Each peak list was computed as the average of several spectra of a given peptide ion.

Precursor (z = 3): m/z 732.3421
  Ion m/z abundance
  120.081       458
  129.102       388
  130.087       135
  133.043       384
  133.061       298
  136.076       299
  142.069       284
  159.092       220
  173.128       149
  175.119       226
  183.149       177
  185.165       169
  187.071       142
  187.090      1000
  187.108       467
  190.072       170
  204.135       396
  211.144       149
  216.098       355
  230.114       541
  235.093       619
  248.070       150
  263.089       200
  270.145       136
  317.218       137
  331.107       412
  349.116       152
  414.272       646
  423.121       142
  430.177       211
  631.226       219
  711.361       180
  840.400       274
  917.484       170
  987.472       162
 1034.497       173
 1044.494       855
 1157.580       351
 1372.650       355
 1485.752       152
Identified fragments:
120.081: immonium F
129.102: y1-H2O
130.087: y1-NH3
133.043: immonium C(cam)
183.149: internal-PI-CO
187.108: y2-NH3
204.135: y2
211.144: internal-PI
216.098: internal-SQ
235.093: a2
248.070: internal-C(cam)S
263.089: b2
317.218: y3
331.107: internal-C(cam)ST-H2O
349.116: internal-C(cam)ST
414.272: y4
423.121: b3
711.361: y6
840.400: y7
987.472: y8
1044.494: y9
1157.580: y10
1485.752: y13
Candidates:
  MMC(cam)STVISQLGFEC(cam)HPIGK	confident
Modified residues: carbamidomethylation on C3 and carbamidomethylation on C14 | Chemical formula: C93H151N25O28S4 | Share of listed intensity explained: 61% | Order not shown by the fragments: S4-V6, I7-Q9, C14-H15, G18-K19

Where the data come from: Sample species: Escherichia coli. These are HCD spectra.